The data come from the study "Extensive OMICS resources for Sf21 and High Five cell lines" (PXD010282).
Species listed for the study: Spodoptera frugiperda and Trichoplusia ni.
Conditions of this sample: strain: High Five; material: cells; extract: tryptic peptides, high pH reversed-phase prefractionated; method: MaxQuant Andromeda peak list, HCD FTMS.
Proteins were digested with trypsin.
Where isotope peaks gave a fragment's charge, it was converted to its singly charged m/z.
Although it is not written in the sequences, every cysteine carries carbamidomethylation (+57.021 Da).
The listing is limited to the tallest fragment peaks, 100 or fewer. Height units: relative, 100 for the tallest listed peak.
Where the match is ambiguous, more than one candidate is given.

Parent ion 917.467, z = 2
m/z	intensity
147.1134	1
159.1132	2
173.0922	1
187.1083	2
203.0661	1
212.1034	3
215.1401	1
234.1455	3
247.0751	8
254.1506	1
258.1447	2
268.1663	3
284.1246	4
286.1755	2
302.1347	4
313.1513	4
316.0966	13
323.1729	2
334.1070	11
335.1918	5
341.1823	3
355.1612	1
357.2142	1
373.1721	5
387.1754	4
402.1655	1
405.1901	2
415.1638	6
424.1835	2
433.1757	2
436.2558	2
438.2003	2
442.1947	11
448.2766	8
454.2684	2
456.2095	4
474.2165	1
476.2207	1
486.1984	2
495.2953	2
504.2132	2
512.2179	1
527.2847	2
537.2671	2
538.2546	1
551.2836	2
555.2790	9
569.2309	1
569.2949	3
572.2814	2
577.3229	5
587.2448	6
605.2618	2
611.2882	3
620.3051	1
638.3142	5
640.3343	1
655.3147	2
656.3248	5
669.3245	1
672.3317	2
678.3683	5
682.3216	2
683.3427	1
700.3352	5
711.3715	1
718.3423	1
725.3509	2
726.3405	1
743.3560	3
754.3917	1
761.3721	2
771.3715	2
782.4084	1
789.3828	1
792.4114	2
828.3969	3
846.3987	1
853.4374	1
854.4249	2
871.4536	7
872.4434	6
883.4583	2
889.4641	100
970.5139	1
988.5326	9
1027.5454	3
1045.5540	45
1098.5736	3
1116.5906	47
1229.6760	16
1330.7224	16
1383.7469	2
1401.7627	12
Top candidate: MDSVATLAGVPNTELTSK
Confidence: firm, 99%
Monoisotopic mass: 1832.9190 Da
Backbone bonds with an ion: 16 of 17
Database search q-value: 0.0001
Organism: Trichoplusia ni
Precursor neutral mass: 1832.919 Da
Fragment annotation: 147.1134 = y(1); 159.1132 = int SV-CO; 173.0922 = int AT; 187.1083 = int SV; 203.0661 = int DS; 212.1034 = int PN; 215.1401 = int TL; 234.1455 = y(2); 247.0751 = b(2); 254.1506 = int GVP; 258.1447 = int SVA; 268.1663 = int ATL-H2O; 284.1246 = int DSV-H2O; 286.1755 = int ATL; 302.1347 = int DSV; 313.1513 = int PNT; 316.0966 = b(3)-H2O; 334.1070 = b(3); 335.1918 = y(3); 357.2142 = int ATLA; 373.1721 = int DSVA; 415.1638 = b(4)-H2O; 433.1757 = b(4); 442.1947 = int PNTE; 448.2766 = y(4); 476.2207 = a(5); 486.1984 = b(5)-H2O; 504.2132 = b(5); 555.2790 = int PNTEL; 577.3229 = y(5); 587.2448 = b(6)-H2O; 605.2618 = b(6); 656.3248 = int PNTELT; 678.3683 = y(6); 700.3352 = b(7)-H2O; 718.3423 = b(7); 771.3715 = b(8)-H2O; 789.3828 = b(8); 792.4114 = y(7); 828.3969 = b(9)-H2O; 846.3987 = b(9); 871.4536 = y(8)-H2O; 872.4434 = y(8)-NH3; 889.4641 = y(8); 970.5139 = y(9)-H2O; 988.5326 = y(9); 1027.5454 = y(10)-H2O; 1045.5540 = y(10); 1098.5736 = y(11)-H2O; 1116.5906 = y(11); 1229.6760 = y(12); 1330.7224 = y(13); 1383.7469 = y(14)-H2O; 1401.7627 = y(14)